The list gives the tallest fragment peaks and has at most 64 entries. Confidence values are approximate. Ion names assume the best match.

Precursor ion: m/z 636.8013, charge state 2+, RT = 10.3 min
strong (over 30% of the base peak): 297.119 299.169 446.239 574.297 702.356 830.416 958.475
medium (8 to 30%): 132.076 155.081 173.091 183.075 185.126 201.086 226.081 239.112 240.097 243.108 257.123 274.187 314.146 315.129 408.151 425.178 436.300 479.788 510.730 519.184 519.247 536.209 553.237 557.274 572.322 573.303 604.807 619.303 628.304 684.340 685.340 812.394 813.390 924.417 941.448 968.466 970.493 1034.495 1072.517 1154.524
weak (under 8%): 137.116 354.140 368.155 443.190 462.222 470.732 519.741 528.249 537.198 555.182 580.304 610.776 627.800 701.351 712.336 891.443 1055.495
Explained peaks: y1 +R(+10.01) = 185.126; y2 +N = 299.169; y3 +F = 446.239; y4 +Q = 574.297; y5 +Q = 702.356; y6 +Q = 830.416; y7 +Q = 958.475; y8 +N = 1072.517; b2 +EA = 201.086; b3 +N = 315.129; b4 +Q = 443.190; y4-NH3 = 557.274; y6-NH3 = 813.390; y7-NH3 = 941.448; y8-NH3 = 1055.495; y8-NH3++ = 528.249; b2-H2O = 183.075; b3-H2O = 297.119; b4-H2O = 425.178; b5-H2O = 553.237; a2 = 173.091; prec-H2O++ = 627.800; int NQ = 243.108; int QQ = 257.123; int ANQ = 314.146; prec-H2O++ isotope = 628.304
Best hit: EANQQQQFNR(+10.01)
Confidence: firm
Other possibilities: none found
Mods: a heavy SILAC label on R10; Formula: C45[13C]6H79N15[15N]4O19; Calculated monoisotopic mass: 1271.5882 Da; Share of listed intensity explained: 65%; Bond coverage: 8 of 9; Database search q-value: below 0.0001; Protein: Spectrin alpha chain, non-erythrocytic 1 (SPTAN1, Q13813); Residues: 676-685; Species: Homo sapiens

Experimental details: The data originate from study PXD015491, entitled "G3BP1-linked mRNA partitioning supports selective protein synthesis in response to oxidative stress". The biological material was derived from Homo sapiens. Experimental condition: strain: PC-3; material: cells; extract: streptavidin pull-down of APEX-biotinylated proteins; silac mix: light empty-vector APEX control and heavy APEX-G3BP1. Digestion of the proteins employed trypsin. Tandem mass spectra were obtained on Orbitrap Fusion Lumos by means of HCD fragmentation.